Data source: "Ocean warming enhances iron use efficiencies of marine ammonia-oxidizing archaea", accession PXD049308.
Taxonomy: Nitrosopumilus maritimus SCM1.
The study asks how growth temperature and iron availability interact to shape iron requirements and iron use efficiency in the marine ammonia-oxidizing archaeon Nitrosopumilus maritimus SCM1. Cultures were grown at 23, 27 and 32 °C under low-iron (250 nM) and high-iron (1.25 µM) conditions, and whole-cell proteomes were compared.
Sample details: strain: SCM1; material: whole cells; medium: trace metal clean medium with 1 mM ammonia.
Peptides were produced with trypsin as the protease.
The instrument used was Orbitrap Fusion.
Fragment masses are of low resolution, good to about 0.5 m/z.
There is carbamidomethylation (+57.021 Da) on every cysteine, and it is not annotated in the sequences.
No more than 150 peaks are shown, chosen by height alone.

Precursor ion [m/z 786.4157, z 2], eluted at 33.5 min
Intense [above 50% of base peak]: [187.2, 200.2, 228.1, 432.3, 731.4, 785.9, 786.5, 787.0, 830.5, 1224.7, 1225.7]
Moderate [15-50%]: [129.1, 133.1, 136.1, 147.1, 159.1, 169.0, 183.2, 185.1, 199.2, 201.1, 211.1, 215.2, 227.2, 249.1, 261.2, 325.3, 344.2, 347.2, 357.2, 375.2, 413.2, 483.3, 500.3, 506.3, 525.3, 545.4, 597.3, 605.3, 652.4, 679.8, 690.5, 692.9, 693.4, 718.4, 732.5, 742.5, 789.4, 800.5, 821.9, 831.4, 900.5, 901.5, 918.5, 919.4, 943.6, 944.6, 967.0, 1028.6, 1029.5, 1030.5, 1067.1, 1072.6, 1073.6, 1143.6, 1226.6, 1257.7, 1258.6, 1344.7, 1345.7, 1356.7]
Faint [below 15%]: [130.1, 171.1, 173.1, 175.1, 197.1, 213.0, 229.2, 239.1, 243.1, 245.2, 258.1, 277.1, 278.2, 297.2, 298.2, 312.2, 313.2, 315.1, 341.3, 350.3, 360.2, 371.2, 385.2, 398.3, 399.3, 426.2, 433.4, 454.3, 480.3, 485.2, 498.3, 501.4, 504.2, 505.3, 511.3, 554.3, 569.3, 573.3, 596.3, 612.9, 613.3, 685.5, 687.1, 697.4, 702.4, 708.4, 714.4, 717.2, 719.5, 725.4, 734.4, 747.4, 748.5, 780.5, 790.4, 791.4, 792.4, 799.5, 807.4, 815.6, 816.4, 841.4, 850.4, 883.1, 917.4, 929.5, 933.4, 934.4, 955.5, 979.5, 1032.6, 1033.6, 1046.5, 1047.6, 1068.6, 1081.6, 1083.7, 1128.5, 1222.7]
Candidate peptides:
* NLSNAELVWIGNNK (0.99)
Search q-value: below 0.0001; Order not shown by the fragments: N1-L2
Annotation:
ion	m/z
y1	147.1
y2	261.2
y3	375.2
y4	432.3
y5	545.4
y6	731.4
y7	830.5
y8	943.6
y9	1072.6
y10	1143.6
y11	1257.7
y12	1344.7
b2	228.1
b3	315.1
b5	500.3
b7	742.5
b8	841.4
y1-H2O	129.1
y2-H2O	243.1
y3-H2O	357.2
b2-NH3	211.1
b3-H2O	297.2
b3-NH3	298.2
b5-NH3	483.3
b7-NH3	725.4
a2	200.2
y6-NH3 or a7	714.4
immonium W	159.1
y4 13C	433.4
y6 13C	732.5
y7 13C	831.4
y8 13C	944.6
y9 13C	1073.6
y11 13C	1258.6
y12 13C	1345.7